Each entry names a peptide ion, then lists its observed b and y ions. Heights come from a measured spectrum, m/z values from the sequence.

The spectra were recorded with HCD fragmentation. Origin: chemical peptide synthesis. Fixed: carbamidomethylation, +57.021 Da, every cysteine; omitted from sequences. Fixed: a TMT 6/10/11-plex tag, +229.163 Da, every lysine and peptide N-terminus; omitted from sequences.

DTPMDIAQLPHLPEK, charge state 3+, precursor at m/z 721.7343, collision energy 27
345.197, 31 (b1);
376.276, 62 (y1);
426.761, 62 (y5++);
446.245, 62 (b2);
475.287, 905 (y6++);
531.829, 94 (y7++);
595.858, 31 (y8++);
602.371, 999 (y3);
687.919, 125 (y10++);
715.455, 156 (y4);
724.874, 375 (b11++);
781.416, 312 (b12++);
789.365, 156 (b5);
852.514, 62 (y5);
902.449, 31 (b6);
949.567, 219 (y6);
973.486, 62 (b7);
1101.545, 94 (b8);
1214.629, 125 (b9)

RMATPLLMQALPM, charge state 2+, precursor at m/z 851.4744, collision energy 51
150.058, 64 (y1);
247.111, 999 (y2);
386.271, 311 (b1);
450.270, 774 (b6++);
506.812, 333 (b7++);
517.312, 86 (b2);
572.333, 129 (b8++);
588.349, 86 (b3);
689.397, 150 (b4);
786.449, 97 (b5);
899.533, 505 (b6);
1012.617, 172 (b7);
1143.658, 43 (b8)

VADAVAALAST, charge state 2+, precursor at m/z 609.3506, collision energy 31
120.066, 27 (y1);
207.098, 107 (y2);
278.135, 13 (y3);
329.239, 13 (b1);
515.303, 53 (b3);
586.340, 120 (b4);
685.408, 280 (b5);
756.445, 360 (b6);
827.482, 999 (b7);
940.567, 173 (b8);
1011.604, 107 (b9)

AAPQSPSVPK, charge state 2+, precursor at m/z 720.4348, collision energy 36
301.207, 320 (b1);
372.244, 609 (b2);
376.276, 50 (y1);
378.744, 10 (y5++);
469.297, 20 (b3);
473.328, 999 (y2);
534.816, 40 (y8++);
570.335, 30 (y9++);
572.397, 50 (y3);
597.356, 120 (b4);
659.429, 30 (y4);
684.388, 170 (b5);
756.482, 280 (y5);
843.514, 120 (y6);
868.473, 100 (b7);
967.541, 160 (b8);
971.572, 20 (y7);
1068.625, 240 (y8);
1139.662, 50 (y9)

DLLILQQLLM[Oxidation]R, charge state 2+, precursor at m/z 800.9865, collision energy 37
175.119, 421 (y1);
345.197, 894 (b1);
458.281, 631 (b2);
571.365, 894 (b3);
684.449, 999 (b4);
797.533, 526 (b5);
917.524, 53 (y7);
925.592, 315 (b6);
1053.651, 263 (b7);
1166.735, 158 (b8);
1279.819, 53 (b9)

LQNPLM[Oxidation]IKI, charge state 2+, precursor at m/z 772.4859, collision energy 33
343.254, 919 (b1);
471.313, 799 (b2);
480.312, 70 (y6++);
489.360, 480 (y2);
585.356, 999 (b3);
601.362, 10 (y8++);
602.444, 240 (y3);
682.409, 60 (b4);
706.939, 490 (b8++);
749.479, 140 (y4);
795.493, 210 (b5);
862.563, 30 (y5);
942.528, 90 (b6);
959.616, 260 (y6);
1055.612, 70 (b7);
1073.659, 110 (y7);
1201.718, 100 (y8)

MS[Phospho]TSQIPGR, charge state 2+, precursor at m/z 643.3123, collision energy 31
175.119, 609 (y1);
232.140, 60 (y2);
329.193, 999 (y3);
361.211, 380 (b1);
442.277, 210 (y4);
528.209, 50 (b2);
570.336, 130 (y5);
629.257, 40 (b3);
657.368, 190 (y6);
758.416, 430 (y7);
844.347, 100 (b5);
957.431, 150 (b6)

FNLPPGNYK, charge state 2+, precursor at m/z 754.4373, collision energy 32
376.276, 120 (y1);
377.239, 140 (b1);
404.232, 30 (y5++);
452.758, 190 (y6++);
491.282, 539 (b2);
539.339, 60 (y2);
604.366, 589 (b3);
653.382, 30 (y3);
701.418, 60 (b4);
710.403, 80 (y4);
807.456, 290 (y5);
904.509, 999 (y6);
969.536, 40 (b7);
1017.593, 70 (y7);
1131.636, 70 (y8);
1132.599, 40 (b8)

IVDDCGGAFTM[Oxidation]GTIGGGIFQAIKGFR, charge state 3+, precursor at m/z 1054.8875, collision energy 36
175.119, 197 (y1);
322.187, 45 (y2);
343.254, 605 (b1);
379.209, 151 (y3);
442.323, 303 (b2);
524.827, 30 (y7++);
557.350, 515 (b3);
598.361, 61 (y8++);
672.377, 560 (b4);
736.467, 151 (y4);
740.435, 121 (y12++);
796.977, 121 (y13++);
832.407, 197 (b5);
847.501, 76 (y14++);
849.551, 121 (y5);
876.012, 76 (y15++);
889.429, 182 (b6);
920.588, 182 (y6);
946.450, 545 (b7);
1017.487, 999 (b8);
1164.556, 409 (b9);
1195.715, 257 (y8);
1265.603, 182 (b10);
1365.820, 106 (y10);
1422.842, 182 (y11);
1479.863, 605 (y12);
1592.947, 136 (y13);
1751.017, 91 (y15)

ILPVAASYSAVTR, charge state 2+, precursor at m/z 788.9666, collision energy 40
175.119, 290 (y1);
276.167, 60 (y2);
343.254, 999 (b1);
375.235, 40 (y3);
446.272, 50 (y4);
456.338, 430 (b2);
533.304, 50 (y5);
553.391, 30 (b3);
561.301, 30 (y11++);
652.460, 140 (b4);
696.367, 40 (y6);
723.497, 130 (b5);
783.400, 60 (y7);
794.534, 70 (b6);
854.437, 70 (y8);
881.566, 60 (b7);
925.474, 110 (y9);
1024.542, 60 (y10);
1121.595, 440 (y11);
1131.661, 20 (b9);
1234.679, 150 (y12)

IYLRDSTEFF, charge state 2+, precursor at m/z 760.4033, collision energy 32
166.086, 100 (y1);
313.155, 190 (y2);
343.254, 230 (b1);
445.768, 450 (b5++);
489.285, 60 (b6++);
506.318, 110 (b2);
539.808, 60 (b7++);
604.330, 999 (b8++);
619.402, 140 (b3);
677.864, 529 (b9++);
775.503, 10 (b4);
890.530, 30 (b5);
901.405, 40 (y7);
977.562, 10 (b6);
1014.489, 90 (y8);
1078.609, 30 (b7);
1177.552, 420 (y9);
1207.652, 170 (b8);
1354.720, 30 (b9)

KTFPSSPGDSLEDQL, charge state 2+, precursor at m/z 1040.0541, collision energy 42
132.102, 90 (y1);
260.160, 40 (y2);
375.187, 30 (y3);
587.428, 999 (b1);
630.871, 120 (b8++);
688.385, 679 (b9++);
688.476, 430 (b2);
731.901, 180 (b10++);
835.544, 579 (b3);
910.478, 20 (b13++);
932.597, 50 (b4);
1019.629, 190 (b5);
1106.661, 180 (b6);
1375.762, 70 (b9);
1462.794, 10 (b10)